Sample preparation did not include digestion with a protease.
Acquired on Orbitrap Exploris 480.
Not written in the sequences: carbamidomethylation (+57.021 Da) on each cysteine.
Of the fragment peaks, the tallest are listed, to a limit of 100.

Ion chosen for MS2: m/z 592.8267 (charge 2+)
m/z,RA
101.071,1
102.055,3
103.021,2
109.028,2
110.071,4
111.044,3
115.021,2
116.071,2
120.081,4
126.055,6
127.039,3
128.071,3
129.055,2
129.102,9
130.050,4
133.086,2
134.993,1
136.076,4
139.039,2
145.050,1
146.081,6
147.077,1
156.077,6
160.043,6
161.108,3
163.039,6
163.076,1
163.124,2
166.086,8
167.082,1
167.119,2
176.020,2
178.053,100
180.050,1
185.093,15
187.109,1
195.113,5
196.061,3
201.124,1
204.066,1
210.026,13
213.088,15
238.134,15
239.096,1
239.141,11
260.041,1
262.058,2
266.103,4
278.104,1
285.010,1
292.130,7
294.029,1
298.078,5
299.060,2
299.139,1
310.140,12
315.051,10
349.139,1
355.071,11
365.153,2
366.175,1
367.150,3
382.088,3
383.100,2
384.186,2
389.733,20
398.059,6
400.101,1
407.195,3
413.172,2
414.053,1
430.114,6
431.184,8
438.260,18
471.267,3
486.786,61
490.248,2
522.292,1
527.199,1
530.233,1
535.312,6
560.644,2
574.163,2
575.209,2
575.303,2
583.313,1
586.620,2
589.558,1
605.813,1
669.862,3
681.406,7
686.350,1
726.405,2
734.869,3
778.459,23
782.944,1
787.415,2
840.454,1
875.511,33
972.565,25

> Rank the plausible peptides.
1) DPPPPPLPAER-[-0.9840] (confidence 0.99)

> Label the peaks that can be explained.
immonium E = 102.055, internal PP-CO = 167.119, a2 = 185.093, internal PP = 195.113, b2 = 213.088, b3-H2O = 292.130, b3 = 310.140, y7^2 = 389.733, b4 = 407.195, y8^2 = 438.260, y4 = 471.267, y9^2 = 486.786, y10^2 = 535.312, y6 = 681.406, y7 = 778.459, y8 = 875.511, y9 = 972.565

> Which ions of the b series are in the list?
b2, b3 and b4.